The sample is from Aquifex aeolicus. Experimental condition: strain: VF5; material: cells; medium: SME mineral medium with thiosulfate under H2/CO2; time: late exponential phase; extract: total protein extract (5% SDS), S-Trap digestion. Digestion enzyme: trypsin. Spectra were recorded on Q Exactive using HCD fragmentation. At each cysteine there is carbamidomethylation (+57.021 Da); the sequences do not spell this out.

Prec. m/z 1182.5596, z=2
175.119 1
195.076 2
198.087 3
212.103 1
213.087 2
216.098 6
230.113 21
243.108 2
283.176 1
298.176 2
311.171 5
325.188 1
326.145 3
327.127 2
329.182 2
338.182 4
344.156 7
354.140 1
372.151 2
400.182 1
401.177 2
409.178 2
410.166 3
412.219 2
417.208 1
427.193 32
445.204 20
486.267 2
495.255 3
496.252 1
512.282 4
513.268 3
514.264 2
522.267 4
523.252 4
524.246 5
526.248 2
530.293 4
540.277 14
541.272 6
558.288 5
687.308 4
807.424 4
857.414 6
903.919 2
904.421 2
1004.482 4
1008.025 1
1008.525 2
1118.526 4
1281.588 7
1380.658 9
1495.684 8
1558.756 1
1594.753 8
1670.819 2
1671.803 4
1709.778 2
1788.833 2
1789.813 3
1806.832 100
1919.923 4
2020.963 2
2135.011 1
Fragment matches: 175.119 y1 | 338.182 y2 | 524.246 y4 | 687.308 y5 | 857.414 y7 | 1004.482 y8 | 1118.526 y9 | 1281.588 y10 | 1380.658 y11 | 1495.684 y12 | 1594.753 y13 | 1709.778 y14 | 1806.832 y15 | 903.919 y15²⁺ | 1919.923 y16 | 2020.963 y17 | 2135.011 y18 | 230.113 b2 | 344.156 b3 | 445.204 b4 | 558.288 b5 | 1788.833 y15-H2O | 1789.813 y15-NH3 | 212.103 b2-H2O | 213.087 b2-NH3 | 326.145 b3-H2O | 327.127 b3-NH3 | 427.193 b4-H2O | 540.277 b5-H2O | 417.208 a4 | 530.293 a5 | 198.087 internal-NT-H2O | 216.098 internal-NT | 243.108 internal-QN | 311.171 internal-NTI-H2O | 329.182 internal-NTI | 526.248 internal-PDVDV | 904.421 y15²⁺ 13C
Possible peptides: {"TQNTIPDVDVYNFGLYGEYR": "firm, 99%"}
Modifications: none | Elemental formula: C107H154N26O35 | Theoretical neutral mass: 2363.1070 Da | Share of listed intensity explained: 84% | Cleavages seen: 16 of 19 | Organism: Aquifex aeolicus | Order not fixed by the main ion series: T1-Q2, G14-L15, G17-E18